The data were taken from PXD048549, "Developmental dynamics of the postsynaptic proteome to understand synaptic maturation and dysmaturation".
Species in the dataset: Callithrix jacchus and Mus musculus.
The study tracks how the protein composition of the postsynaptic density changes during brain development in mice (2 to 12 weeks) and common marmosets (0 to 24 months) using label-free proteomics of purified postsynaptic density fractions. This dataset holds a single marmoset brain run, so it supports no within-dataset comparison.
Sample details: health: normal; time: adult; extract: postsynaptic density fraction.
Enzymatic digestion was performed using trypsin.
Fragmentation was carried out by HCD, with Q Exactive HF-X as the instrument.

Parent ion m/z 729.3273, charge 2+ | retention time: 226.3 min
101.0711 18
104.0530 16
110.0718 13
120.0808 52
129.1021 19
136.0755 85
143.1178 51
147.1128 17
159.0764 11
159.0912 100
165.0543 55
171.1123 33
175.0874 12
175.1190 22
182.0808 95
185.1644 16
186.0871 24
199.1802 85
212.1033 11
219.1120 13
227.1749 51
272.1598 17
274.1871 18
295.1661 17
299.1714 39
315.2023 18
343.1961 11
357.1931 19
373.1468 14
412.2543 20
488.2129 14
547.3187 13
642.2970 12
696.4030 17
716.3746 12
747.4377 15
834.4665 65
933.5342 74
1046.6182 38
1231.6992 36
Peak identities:
ion	m/z
y_1 +Y	182.0808
y_2 +L	295.1661
b_2 +GL	171.1123
b_3 +W	357.1931
a_2	143.1178
int(TGL)	272.1598
int(ATGL)	343.1961
M immonium	104.0530
Y immonium	136.0755
W immonium	159.0912
Match: GLWADC[Carboxymethyl]VMATGLY (65%)
Observed mass: 1456.640 Da